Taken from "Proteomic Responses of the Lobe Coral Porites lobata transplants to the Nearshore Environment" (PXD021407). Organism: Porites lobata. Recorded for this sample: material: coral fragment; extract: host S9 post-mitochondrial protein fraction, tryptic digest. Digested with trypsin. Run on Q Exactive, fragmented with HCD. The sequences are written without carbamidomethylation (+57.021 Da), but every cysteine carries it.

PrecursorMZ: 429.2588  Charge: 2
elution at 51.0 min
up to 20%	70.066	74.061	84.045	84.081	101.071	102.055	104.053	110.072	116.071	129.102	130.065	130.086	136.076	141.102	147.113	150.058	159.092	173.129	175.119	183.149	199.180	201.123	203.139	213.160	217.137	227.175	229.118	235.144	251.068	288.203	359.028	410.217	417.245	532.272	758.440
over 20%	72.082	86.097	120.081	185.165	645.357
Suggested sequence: VLIDELR 0.98
Formula: C38H68N10O12 | Theoretical neutral mass: 856.5018 Da | Share of listed intensity explained: 68% | Order not shown by the fragments: none
Identified fragments:
86.10: immonium L/I
72.08: immonium V
185.17: a2
645.36: y5
213.16: b2
532.27: y4
84.05: immonium E-H2O
288.20: y2
417.25: y3
199.18: internal LI-CO
175.12: y1
201.12: internal ID-CO
227.18: internal LI
102.06: immonium E
758.44: y6
229.12: internal ID